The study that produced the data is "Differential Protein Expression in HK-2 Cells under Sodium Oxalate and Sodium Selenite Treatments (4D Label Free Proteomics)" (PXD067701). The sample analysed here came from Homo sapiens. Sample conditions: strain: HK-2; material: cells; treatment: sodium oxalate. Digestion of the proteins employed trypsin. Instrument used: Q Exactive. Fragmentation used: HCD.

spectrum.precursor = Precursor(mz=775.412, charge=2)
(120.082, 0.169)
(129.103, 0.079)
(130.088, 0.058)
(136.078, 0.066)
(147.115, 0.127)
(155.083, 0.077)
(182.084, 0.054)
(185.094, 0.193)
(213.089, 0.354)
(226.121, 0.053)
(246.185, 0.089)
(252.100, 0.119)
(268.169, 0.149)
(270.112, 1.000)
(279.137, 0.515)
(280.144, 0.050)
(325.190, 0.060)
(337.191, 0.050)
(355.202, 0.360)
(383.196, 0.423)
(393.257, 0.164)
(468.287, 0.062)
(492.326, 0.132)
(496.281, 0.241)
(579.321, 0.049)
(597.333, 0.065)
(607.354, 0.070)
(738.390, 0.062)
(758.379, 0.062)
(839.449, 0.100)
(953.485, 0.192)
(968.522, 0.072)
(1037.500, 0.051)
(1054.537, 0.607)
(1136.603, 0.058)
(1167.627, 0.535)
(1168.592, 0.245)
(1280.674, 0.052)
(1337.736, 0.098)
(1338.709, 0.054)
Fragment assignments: 120.082 = imm. F; 129.103 = y1-H2O; 130.088 = y1-NH3; 147.115 = y1; 155.083 = PG internal; 185.094 = a2; 213.089 = b2; 246.185 = y2; 252.100 = b3-H2O; 268.169 = PGL internal; 270.112 = b3; 355.202 = a4; 383.196 = b4; 393.257 = y3; 468.287 = a5; 492.326 = y4; 496.281 = b5; 579.321 = b6-H2O; 597.333 = b6; 607.354 = y5; 738.390 = y6; 839.449 = y7; 953.485 = y8; 1037.500 = y9-NH3; 1054.537 = y9; 1167.627 = y10; 1337.736 = y12
Likeliest peptide: DPGLLTNTMDVFVK (0.99)
Intensity explained: 80% | Backbone bonds with an ion: 12 of 13 | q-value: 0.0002 | Protein match: DNA-dependent protein kinase catalytic subunit (PRKDC, P78527) | Position in protein: 3994-4007 | Protein's organism: Homo sapiens | Neutral mass: 1548.809 Da | Termini: one end was not made by the enzyme